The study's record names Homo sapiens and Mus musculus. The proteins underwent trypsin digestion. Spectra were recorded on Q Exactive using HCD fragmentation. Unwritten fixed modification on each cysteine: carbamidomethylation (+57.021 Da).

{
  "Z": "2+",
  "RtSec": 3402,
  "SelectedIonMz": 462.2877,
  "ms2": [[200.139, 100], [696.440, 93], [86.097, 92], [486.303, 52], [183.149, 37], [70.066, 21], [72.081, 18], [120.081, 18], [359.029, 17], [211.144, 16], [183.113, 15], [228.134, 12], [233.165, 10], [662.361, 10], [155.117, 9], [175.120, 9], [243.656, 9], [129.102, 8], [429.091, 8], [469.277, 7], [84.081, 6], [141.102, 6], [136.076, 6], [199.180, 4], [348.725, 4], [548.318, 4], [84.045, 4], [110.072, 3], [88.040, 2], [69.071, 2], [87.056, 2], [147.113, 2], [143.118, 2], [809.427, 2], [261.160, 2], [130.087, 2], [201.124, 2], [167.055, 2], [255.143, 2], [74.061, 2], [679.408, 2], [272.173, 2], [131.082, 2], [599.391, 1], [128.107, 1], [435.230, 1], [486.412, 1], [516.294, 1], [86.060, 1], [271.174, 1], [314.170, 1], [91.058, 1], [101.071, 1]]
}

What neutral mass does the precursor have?
922.561 Da = 2 × (m/z − 1.00728).

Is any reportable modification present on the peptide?
No.

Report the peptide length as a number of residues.
It has 8 residues.

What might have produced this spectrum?
NIPIPTLR
Confidence in the match: 0.95

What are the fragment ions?
70.07 -> immonium P | 74.06 -> immonium T | 86.10 -> immonium L/I | 87.06 -> a1 | 175.12 -> y1 | 183.15 -> internal IP-CO | 200.14 -> a2 | 211.14 -> internal IP | 228.13 -> b2 | 243.66 -> y4^2 | 271.17 -> y2-NH3 | 348.73 -> y6^2 | 469.28 -> y4-NH3 | 486.30 -> y4 | 599.39 -> y5 | 679.41 -> y6-NH3 | 696.44 -> y6